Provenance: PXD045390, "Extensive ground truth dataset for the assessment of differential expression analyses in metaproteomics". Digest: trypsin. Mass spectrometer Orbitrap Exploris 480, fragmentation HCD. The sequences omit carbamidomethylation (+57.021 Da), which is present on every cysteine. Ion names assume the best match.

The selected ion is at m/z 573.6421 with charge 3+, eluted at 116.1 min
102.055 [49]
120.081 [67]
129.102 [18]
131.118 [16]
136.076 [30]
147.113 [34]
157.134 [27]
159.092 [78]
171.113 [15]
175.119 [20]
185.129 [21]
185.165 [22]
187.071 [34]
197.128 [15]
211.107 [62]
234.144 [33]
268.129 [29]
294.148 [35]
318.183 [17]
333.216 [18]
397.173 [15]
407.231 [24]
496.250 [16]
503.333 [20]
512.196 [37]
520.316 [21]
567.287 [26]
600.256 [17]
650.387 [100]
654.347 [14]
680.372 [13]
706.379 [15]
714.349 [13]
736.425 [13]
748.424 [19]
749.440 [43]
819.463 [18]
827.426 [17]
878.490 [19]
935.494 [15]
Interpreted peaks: 102.055 imm. E; 120.081 imm. F; 129.102 y1-H2O+; 147.113 y1+; 157.134 a2+; 159.092 imm. W; 185.129 b2+; 234.144 y2+; 318.183 int. VFA; 333.216 y3+; 650.387 y6+; 878.490 y8+
Best hit: LAWPTASNEVFAVVSK
Probability: 0.90
Not ruled out: none close
Modified residues: none
Molecular formula: C80H123N19O23
Calculated monoisotopic mass: 1717.9039 Da
Error: +0.3 ppm
Intensity explained: 43%
Bonds covered: 6 of 15
Neutral mass: 1717.904 Da
Order not fixed by the main ion series: L1-A2, W3-N8, E9-V10, F11-V13